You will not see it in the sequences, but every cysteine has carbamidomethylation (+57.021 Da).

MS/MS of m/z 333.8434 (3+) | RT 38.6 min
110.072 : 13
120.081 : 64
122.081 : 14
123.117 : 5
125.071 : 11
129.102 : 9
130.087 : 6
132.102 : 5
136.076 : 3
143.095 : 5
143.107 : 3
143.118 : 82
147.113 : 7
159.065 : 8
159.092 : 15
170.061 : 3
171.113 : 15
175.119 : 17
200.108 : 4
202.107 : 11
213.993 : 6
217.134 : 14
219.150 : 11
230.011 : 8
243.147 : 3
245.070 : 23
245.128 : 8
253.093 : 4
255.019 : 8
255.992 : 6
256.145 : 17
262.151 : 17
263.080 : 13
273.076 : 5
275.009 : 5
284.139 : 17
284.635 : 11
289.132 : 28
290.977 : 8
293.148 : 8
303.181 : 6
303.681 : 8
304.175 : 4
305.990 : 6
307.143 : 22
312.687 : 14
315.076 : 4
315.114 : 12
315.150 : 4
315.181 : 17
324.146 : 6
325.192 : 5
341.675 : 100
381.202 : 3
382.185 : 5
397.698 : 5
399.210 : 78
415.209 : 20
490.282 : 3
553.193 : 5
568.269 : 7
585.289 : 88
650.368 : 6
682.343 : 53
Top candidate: AVFPWHSR
Estimated confidence: very strong
Alternatives: none
Elemental formula: C48H66N14O10 | Monoisotopic mass: 998.5086 Da | Mass error: -0.3 ppm | Intensity explained: 66% | Cleavages seen: 6 of 7 | Stretches of unproven order: A1-V2
Assignments: 110.072 [Imm-H], 120.081 [Imm-F], 143.118 [a2], 159.092 [Imm-W], 171.113 [b2], 175.119 [y1], 200.108 [y3++], 217.134 [int. FP-CO], 245.128 [int. FP], 256.145 [int. PW-CO], 262.151 [y2], 284.139 [int. PW], 284.635 [y4-NH3++], 293.148 [y4++], 324.146 [int. WH], 341.675 [y5++], 381.202 [y3-H2O], 382.185 [y3-NH3], 399.210 [y3], 415.209 [y6++], 568.269 [int. FPWH], 585.289 [y4], 682.343 [y5]

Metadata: Organism of origin: Homo sapiens. The protease here was trypsin. The spectra were recorded with HCD fragmentation.